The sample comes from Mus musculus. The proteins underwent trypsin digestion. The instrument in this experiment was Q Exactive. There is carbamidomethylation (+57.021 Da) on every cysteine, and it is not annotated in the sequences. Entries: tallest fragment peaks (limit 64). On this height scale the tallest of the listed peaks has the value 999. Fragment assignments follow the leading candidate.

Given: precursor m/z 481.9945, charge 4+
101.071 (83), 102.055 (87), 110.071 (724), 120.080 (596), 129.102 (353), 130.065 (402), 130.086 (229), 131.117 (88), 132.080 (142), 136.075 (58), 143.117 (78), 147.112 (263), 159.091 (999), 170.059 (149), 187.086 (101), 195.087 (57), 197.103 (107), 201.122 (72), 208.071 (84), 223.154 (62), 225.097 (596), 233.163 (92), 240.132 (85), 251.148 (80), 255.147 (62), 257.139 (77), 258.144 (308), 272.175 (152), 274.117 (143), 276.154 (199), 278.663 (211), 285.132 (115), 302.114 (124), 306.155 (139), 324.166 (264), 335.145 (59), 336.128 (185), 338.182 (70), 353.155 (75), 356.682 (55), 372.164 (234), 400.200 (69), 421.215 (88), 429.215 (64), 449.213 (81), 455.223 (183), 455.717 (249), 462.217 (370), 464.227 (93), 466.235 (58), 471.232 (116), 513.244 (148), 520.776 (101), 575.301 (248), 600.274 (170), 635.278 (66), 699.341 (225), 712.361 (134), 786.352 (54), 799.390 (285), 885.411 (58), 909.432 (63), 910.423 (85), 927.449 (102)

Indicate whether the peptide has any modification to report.
No, nothing to report.

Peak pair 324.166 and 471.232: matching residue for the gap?
Difference 147.066, in line with phenylalanine (F) (residue mass 147.068).

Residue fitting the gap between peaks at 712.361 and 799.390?
They sit 87.029 apart, and that matches serine (S) (residue mass 87.032).

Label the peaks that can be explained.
[(147.112, "y1"), (276.154, "y2"), (462.217, "y4"), (575.301, "y5"), (712.361, "y6"), (356.682, "y6²⁺"), (799.390, "y7"), (400.200, "y7²⁺"), (927.449, "y8"), (464.227, "y8²⁺"), (520.776, "y9²⁺"), (324.166, "b3"), (471.232, "b4"), (699.341, "b6"), (885.411, "b7"), (129.102, "y1-H2O"), (130.086, "y1-NH3"), (258.144, "y2-H2O"), (909.432, "y8-H2O"), (910.423, "y8-NH3"), (455.223, "y8-H2O²⁺"), (455.717, "y8-NH3²⁺"), (306.155, "b3-H2O"), (197.103, "int(SH-CO)"), (223.154, "int(HI-CO)"), (225.097, "int(SH)"), (251.148, "int(HI)"), (257.139, "int(HF-CO)"), (274.117, "int(DW-CO)"), (285.132, "int(HF)"), (302.114, "int(DW)"), (335.145, "int(QSH-H2O)"), (338.182, "int(SHI)"), (353.155, "int(QSH)"), (372.164, "int(SHF)"), (466.235, "int(IQSH)"), (513.244, "int(HFLD)"), (101.071, "imm. Q"), (102.055, "imm. E"), (110.071, "imm. H"), (120.080, "imm. F"), (159.091, "imm. W")]

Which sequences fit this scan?
VSHFLDWIQSHIGEEK - high

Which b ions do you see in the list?
b3, b4, b6 and b7.

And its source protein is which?
Urokinase-type plasminogen activator (Plau, P06869), residues 414 to 429.

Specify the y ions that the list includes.
y1, y2, y4, y5, y6, y7, y8 and y9.